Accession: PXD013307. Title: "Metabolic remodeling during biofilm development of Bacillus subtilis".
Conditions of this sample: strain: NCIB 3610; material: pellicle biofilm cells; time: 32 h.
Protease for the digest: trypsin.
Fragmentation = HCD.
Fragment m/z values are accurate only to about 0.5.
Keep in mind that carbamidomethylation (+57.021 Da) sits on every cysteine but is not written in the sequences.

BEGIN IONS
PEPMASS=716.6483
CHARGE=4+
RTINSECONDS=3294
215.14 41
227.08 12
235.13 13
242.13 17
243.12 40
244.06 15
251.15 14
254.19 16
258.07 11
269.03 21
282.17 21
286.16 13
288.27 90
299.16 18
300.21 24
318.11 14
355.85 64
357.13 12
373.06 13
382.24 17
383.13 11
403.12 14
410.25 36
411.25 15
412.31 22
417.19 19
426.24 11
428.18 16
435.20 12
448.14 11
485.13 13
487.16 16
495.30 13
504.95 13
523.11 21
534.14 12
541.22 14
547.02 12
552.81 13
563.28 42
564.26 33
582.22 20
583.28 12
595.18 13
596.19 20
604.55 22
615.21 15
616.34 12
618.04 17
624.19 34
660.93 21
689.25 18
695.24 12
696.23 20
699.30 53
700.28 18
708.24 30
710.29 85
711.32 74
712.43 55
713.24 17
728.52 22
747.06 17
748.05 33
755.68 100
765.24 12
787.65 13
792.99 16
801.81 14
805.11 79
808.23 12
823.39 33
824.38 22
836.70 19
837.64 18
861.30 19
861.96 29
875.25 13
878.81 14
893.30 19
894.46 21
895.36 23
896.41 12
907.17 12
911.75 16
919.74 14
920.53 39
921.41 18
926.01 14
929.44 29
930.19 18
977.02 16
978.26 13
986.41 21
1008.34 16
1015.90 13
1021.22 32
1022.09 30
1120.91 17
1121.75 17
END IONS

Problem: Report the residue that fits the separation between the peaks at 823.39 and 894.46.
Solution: The spacing comes out at 71.07. That corresponds to alanine (A), residue mass 71.04.

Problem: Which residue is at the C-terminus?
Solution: Lysine (K).

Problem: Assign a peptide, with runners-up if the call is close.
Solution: EIIMHPISSAIGSHAGPGTLAIFFLRK
Posterior probability: 0.99

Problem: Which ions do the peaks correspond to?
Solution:
  710.29 y5
  355.85 y5++
  563.28 y4
  215.14 a2
  243.12 b2
  624.19 b5
  823.39 y6
  1021.22 b21++
  824.38 y6 13C
  894.46 y7
  1008.34 b9
  487.16 b4